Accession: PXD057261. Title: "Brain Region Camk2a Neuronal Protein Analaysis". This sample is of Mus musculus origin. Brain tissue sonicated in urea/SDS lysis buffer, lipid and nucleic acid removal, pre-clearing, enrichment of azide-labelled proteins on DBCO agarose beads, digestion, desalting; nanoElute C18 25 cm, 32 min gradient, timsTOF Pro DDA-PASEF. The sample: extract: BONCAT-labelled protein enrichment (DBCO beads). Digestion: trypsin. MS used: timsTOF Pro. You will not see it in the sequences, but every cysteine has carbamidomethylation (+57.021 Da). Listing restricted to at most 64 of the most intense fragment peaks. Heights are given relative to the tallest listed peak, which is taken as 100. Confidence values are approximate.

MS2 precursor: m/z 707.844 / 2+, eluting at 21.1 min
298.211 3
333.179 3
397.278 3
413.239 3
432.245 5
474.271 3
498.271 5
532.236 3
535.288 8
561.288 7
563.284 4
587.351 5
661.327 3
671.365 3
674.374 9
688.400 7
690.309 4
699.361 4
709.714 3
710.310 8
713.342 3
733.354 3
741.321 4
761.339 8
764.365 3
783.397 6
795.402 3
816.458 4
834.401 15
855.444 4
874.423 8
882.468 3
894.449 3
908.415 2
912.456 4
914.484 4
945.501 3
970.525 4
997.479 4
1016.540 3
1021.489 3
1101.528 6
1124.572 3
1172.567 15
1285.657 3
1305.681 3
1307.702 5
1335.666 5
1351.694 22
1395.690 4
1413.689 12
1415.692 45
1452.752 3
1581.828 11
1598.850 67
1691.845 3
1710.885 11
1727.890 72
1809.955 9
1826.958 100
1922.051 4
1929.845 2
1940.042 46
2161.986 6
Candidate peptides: {"EIAD[-18.0106]GLCLEVEGK": 0.35}
Measured neutral mass: 1413.673 Da
Explained peaks:
333.18: y3
432.25: y4
561.29: y5
563.28: b6-H2O
674.37: y6
741.32: b7
834.40: y7
1101.53: y10
1172.57: y11
1285.66: y12